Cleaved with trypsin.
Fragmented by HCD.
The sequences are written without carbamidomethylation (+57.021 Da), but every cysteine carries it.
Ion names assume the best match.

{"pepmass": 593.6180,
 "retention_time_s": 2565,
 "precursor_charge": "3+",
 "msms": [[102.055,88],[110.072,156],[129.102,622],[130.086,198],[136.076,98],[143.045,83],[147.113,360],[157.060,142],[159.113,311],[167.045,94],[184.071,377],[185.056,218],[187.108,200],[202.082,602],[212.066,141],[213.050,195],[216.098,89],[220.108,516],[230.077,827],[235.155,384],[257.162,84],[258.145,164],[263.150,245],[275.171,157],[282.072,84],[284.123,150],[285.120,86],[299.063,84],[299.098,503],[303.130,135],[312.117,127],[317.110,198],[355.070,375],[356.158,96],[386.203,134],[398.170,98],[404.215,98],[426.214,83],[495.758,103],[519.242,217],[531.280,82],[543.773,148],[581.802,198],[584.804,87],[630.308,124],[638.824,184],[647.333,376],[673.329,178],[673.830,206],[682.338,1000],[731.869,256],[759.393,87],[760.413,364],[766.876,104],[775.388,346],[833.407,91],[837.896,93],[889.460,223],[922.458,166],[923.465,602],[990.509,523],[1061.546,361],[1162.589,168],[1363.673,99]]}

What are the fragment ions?
- immonium E, 102.055
- y1-H2O+, 129.102
- y1-NH3+, 130.086
- y1+, 147.113
- int SV-CO, 159.113
- int SV, 187.108
- a2+, 202.082
- b2-H2O+, 212.066
- b2-NH3+, 213.050
- int NT, 216.098
- b2+, 230.077
- y2-H2O+, 257.162
- y2-NH3+, 258.145
- y2+, 275.171
- int SNT-H2O, 285.120
- b3-H2O+, 299.098
- int SNT, 303.130
- b3+, 317.110
- y3-H2O+, 386.203
- b4-H2O+, 398.170
- y3+, 404.215
- y8++, 495.758
- y4+, 519.242
- y9++, 531.280
- y10++, 581.802
- y5-NH3+, 630.308
- y11++, 638.824
- y5+, 647.333
- y12-H2O++, 673.329
- y12-NH3++, 673.830
- y12++, 682.338
- y13++, 731.869
- y6+, 760.413
- y14-NH3++, 766.876
- y14++, 775.388
- y7+, 889.460
- y8+, 990.509
- y9+, 1061.546
- y10+, 1162.589
- y12+, 1363.673

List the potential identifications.
NDSVSNTATEIKDEQK
Certainty: very high